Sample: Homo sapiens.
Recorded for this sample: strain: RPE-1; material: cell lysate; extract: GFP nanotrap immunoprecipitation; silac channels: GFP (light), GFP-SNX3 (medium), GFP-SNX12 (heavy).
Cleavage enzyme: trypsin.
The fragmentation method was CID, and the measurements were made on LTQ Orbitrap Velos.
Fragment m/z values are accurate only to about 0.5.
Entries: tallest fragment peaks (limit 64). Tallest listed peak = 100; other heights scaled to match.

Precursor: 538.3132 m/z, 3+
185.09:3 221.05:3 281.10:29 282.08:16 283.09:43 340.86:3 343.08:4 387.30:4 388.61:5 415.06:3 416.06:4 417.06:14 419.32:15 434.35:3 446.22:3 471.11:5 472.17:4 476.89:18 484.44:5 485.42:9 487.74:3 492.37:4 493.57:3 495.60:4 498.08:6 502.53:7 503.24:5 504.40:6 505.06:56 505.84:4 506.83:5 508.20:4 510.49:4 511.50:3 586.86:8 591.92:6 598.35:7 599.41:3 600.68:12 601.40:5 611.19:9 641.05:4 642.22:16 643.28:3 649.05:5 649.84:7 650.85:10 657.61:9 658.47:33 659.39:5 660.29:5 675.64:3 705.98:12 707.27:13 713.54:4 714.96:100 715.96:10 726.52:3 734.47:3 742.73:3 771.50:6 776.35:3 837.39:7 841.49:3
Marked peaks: y5 at 598.35, y5 isotope at 599.41, y10++ at 600.68, b6-NH3 at 611.19, y11++ at 658.47, b13-H2O++ or y12-H2O++ at 705.98, y12++ or b13++ at 714.96, y6 at 734.47, y13++ at 771.50
Proposed peptide: ALLDNTK(+8)DK(+8)NTVVR(+10) (prob. 0.99)
PTMs: a heavy SILAC label on K7, a heavy SILAC label on K9 and a heavy SILAC label on R14; Monoisotopic mass: 1611.9154 Da; Matched intensity: 30%; Protein: Stalled ribosome sensor GCN1 (GCN1, Q92616); Residues: 2596-2609; Taxon: Homo sapiens